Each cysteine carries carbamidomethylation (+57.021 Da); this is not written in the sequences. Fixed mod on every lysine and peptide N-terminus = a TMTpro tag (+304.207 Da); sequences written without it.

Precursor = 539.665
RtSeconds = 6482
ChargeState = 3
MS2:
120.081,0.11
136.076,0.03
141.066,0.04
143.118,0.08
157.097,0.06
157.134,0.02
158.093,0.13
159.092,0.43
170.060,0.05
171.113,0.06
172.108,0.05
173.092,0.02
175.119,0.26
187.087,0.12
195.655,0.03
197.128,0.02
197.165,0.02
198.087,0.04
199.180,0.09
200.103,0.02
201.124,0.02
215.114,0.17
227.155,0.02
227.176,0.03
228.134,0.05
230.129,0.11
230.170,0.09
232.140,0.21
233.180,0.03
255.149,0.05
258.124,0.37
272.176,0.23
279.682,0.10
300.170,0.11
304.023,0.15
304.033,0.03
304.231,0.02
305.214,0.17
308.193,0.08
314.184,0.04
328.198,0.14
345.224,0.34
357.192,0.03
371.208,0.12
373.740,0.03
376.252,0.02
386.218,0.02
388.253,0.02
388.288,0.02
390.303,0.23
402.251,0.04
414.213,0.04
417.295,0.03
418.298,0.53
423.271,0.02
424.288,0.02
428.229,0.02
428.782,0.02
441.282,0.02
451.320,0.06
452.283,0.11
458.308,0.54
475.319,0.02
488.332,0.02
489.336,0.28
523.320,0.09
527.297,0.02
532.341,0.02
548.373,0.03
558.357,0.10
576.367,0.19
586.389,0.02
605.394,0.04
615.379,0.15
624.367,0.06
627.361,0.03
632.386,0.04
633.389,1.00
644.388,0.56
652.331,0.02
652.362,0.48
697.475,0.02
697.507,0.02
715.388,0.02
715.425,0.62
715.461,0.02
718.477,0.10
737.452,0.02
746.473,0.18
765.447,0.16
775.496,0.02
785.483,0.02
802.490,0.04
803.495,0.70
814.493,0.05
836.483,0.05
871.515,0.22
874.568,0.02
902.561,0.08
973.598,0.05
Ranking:
- IASGLGVAWIIGR, confident
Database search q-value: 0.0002
Observed mass: 1615.973 Da
Order not fixed by the main ion series: none
Matched peaks: 143.118 (int(GL-CO)) | 157.097 (int(GV)) | 158.093 (y1-NH3) | 159.092 (immonium W) | 171.113 (int(GL)) | 175.119 (y1) | 199.180 (int(II-CO)) | 215.114 (y2-NH3) | 227.176 (int(II)) | 228.134 (int(GLG)) | 230.129 (int(AW-CO)) | 232.140 (y2) | 258.124 (int(AW)) | 272.176 (int(WI-CO)) | 300.170 (int(WI)) | 305.214 (tag ion) | 314.184 (y5-NH3^2+) | 328.198 (y3-NH3) | 345.224 (y3) | 357.192 (int(VAW)) | 371.208 (int(AWI)) | 390.303 (a1) | 414.213 (int(GVAW)) | 418.298 (b1) | 441.282 (y4-NH3) | 458.308 (y4) | 489.336 (b2) | 548.373 (a3) | 558.357 (b3-H2O) | 576.367 (b3) | 605.394 (a4) | 615.379 (b4-H2O) | 627.361 (y5-NH3) | 633.389 (b4) | 644.388 (y5) | 715.425 (y6) | 718.477 (a5) | 746.473 (b5) | 775.496 (a6) | 785.483 (b6-H2O) | 803.495 (b6) | 814.493 (y7) | 871.515 (y8) | 874.568 (a7) | 902.561 (b7) | 973.598 (b8)

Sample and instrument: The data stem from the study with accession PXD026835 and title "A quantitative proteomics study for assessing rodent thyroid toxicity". The specimen is from Rattus norvegicus. The sample: strain: Wistar (RjHan:WI), male; material: liver; fraction: 1. Proteolysis was carried out with trypsin. The measurements used Q Exactive HF as the mass spectrometer and HCD for fragmentation.